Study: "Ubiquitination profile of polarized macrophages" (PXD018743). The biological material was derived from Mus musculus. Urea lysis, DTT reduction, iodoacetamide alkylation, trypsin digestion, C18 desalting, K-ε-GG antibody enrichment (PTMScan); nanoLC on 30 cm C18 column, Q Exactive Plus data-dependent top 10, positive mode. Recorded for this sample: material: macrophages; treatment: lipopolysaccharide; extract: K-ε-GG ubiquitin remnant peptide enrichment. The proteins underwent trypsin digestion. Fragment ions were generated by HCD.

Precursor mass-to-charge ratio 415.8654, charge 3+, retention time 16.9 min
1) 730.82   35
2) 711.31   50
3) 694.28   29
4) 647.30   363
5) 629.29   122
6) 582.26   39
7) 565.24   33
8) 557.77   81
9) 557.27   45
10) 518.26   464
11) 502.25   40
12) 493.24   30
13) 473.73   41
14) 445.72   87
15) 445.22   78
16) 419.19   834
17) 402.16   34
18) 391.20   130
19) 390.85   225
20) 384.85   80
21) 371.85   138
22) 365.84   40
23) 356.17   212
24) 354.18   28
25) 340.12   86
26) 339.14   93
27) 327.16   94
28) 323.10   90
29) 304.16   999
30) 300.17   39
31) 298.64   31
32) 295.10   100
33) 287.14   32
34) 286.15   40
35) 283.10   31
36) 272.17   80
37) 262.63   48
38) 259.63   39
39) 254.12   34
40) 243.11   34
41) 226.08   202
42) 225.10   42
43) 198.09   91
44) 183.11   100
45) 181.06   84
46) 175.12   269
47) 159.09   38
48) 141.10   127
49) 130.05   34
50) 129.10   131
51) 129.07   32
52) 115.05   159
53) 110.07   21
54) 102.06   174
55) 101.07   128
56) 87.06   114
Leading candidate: QNGGK[GG]EVDER (confident)
Chemical formula: C48H80N18O21
Calculated monoisotopic mass: 1244.5745 Da
Error: -0.1 ppm
Explained intensity: 69%
Backbone bonds with an ion: 8 of 9
Source protein: Protein mono-ADP-ribosyltransferase PARP12 (Parp12, Q8BZ20)
Residues: 561-570
Organism: Mus musculus
Order not shown by the fragments: Q1-N2
Labelled peaks:
immonium N	87.06
a1	101.07
immonium E	102.06
internal GG	115.05
y1	175.12
b2-H2O	225.10
b2-NH3	226.08
b2	243.11
y4++	259.63
internal GK[GG]-CO	272.17
b3-NH3	283.10
y2-H2O	286.15
y2-NH3	287.14
internal GK[GG]	300.17
y2	304.16
b4-H2O	339.14
b4-NH3	340.12
y3-NH3	402.16
y3	419.19
y6++	445.22
y6++ M+1	445.72
y7++	473.73
y8++	502.25
y4	518.26
b5-NH3	582.26
y5-H2O	629.29
y5	647.30
b6-NH3	711.31